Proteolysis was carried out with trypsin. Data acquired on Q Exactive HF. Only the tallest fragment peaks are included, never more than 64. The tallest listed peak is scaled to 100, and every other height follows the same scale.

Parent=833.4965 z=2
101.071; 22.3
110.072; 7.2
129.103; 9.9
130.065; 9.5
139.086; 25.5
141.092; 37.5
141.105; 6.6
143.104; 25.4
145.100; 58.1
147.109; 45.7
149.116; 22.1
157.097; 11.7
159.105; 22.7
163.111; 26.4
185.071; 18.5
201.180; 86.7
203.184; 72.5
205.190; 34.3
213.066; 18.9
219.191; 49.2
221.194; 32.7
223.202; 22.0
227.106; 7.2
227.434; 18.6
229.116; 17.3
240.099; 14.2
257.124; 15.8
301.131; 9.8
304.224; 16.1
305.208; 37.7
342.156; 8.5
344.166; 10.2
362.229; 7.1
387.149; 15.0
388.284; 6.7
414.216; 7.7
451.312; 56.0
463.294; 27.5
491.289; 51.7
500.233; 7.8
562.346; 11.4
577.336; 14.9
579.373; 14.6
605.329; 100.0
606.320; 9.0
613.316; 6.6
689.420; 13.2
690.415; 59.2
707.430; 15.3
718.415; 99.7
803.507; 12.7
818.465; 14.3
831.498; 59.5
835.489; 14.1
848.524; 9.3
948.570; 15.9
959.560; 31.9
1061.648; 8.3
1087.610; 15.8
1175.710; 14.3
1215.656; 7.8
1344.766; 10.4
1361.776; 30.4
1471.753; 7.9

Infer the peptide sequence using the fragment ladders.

From precursor m/z 833.4965 and charge 2+, the neutral mass comes to 1664.978 Da.

The y series goes from the C-terminus, and its starting value is water plus a proton (19.018):
y1 451.312: +432.294 = K(+304.21)
y2 579.373: +128.061 = Q
y3 707.430: +128.057 = Q
y4 835.489: +128.059 = Q
y5 948.570: +113.081 = L/I
y6 1061.648: +113.078 = L/I
y7 1175.710: +114.062 = N
Remaining mass between the last y ion and MH+: 490.28 = W with the terminal +304.21

From the N-terminus, the b series, with one proton (1.007) as its origin:
b1 491.289: +490.282 = W with the terminal +304.21
b2 605.329: +114.040 = N
b3 718.415: +113.086 = L/I
b4 831.498: +113.083 = L/I
b5 959.560: +128.062 = Q
b6 1087.610: +128.050 = Q
b7 1215.656: +128.046 = Q
Delta (MH+ - H2O - last b): 432.32 = K(+304.21)

Sequence matched: [iTRAQ8plex]-WNLLQQQK[iTRAQ8plex] (theoretical mass 1664.982 Da). The steps do not tell L from I, so the letters chosen there are not shown by the ladders.

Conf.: 0.99
Peak assignments:
mz,ion
101.071,Imm-Q
305.208,intact tag
451.312,y1
463.294,a1
491.289,b1
562.346,y2-NH3
577.336,a2
579.373,y2
605.329,b2
689.420,y3-H2O
690.415,a3
707.430,y3
718.415,b3
803.507,a4
818.465,y4-NH3
831.498,b4
835.489,y4
948.570,y5
959.560,b5
1061.648,y6
1087.610,b6
1175.710,y7
1215.656,b7